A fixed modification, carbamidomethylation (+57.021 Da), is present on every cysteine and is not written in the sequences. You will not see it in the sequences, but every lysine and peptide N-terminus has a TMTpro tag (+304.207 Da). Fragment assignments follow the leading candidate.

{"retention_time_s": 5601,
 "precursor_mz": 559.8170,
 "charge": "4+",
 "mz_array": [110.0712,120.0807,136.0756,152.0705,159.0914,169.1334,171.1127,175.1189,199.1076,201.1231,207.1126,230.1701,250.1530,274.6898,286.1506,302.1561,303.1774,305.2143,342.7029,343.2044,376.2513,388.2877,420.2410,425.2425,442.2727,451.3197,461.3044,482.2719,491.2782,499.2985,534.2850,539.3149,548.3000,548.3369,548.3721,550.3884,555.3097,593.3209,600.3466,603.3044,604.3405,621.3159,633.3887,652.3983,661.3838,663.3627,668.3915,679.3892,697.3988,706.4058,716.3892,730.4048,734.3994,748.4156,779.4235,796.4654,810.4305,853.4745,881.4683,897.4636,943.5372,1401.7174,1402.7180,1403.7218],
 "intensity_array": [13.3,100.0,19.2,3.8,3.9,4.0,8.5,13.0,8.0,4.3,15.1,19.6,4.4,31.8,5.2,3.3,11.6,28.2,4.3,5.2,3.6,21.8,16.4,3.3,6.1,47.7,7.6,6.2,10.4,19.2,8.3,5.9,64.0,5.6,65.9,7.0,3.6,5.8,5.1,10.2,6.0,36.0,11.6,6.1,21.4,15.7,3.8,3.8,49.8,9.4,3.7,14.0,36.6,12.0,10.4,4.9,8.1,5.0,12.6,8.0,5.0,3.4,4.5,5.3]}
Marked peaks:
  451.3197 y1 +K
  548.3721 y2 +P
  274.6898 y2 2+
  420.2410 b1 +D
  491.2782 b2 +A
  548.3000 b3 +G
  661.3838 b4 +L
  748.4156 b5 +S
  779.4235 b9 2+
  730.4048 b5-H2O
  633.3887 a4
  555.3097 p-H2O 4+
  171.1127 int. GL
  201.1231 int. LS
  548.3369 int. KD
  663.3627 int. KDD
  810.4305 int. FKDD
  120.0807 F immonium
  305.2143 whole tag
Candidate: DAGLSFKDDMPK [99%]
Modified residues: only the fixed ones; Formula: C81[13C]21H165N17[15N]6O29S; Monoisotopic mass: 2235.2391 Da; Precursor error: -0.1 ppm; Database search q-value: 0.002; Protein match: Pre-mRNA-splicing factor RBM22 (RBM22, Q9NW64); Precursor neutral mass: 2235.239 Da
Likely also present: DNSLFVPTPVQR (3+, m/z 559.65): y1 175.1189, y2 303.1774, y4 499.2985, b2 534.2850, y5 600.3466, b3 621.3159, y6 697.3988, b4 734.3994, y7 796.4654, b5 881.4683, y8 943.5372

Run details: Sample: Homo sapiens. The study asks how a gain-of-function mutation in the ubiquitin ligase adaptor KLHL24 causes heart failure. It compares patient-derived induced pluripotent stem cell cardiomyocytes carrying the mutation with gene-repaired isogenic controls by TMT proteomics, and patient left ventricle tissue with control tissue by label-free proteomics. The sample was digested using trypsin. Fragmentation by HCD; spectra measured on Orbitrap Exploris 480.